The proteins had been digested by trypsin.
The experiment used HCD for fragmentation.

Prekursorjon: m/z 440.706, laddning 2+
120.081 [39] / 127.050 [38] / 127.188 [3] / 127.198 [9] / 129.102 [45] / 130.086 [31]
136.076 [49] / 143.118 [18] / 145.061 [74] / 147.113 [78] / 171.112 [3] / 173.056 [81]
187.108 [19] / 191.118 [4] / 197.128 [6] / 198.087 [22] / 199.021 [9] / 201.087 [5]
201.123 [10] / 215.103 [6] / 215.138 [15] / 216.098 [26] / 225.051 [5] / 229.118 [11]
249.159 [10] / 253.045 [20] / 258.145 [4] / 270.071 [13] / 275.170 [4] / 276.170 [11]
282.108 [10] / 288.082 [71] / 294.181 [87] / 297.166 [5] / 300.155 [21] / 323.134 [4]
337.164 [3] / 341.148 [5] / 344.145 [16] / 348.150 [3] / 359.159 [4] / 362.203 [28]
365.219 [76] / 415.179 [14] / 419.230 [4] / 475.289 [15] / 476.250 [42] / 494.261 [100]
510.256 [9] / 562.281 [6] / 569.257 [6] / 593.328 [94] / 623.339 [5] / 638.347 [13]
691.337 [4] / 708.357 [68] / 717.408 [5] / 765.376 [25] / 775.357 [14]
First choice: DGDVEAFK - almost certain
Mods: none; Chemical formula: C38H57N9O15; Calculated monoisotopic mass: 879.3974 Da; Intensity explained: 73%; Backbone bonds with an ion: 7 of 7; Precursor neutral mass: 879.397 Da; Stretches of unproven order: none
Peaks accounted for:
y1 147.113
y2 294.181
y3 365.219
y4 494.261
y5 593.328
y5++ 297.166
y6 708.357
y7 765.376
b2 173.056
b3 288.082
y1-H2O 129.102
y1-NH3 130.086
y2-H2O 276.170
y4-H2O 476.250
b3-H2O 270.071
a2 145.061
DV-CO internal 187.108
EA internal 201.087
VE-CO internal 201.123
DV internal 215.103
VE internal 229.118
VEA internal 300.155
DVE internal 344.145
DVEA internal 415.179
immonium F 120.081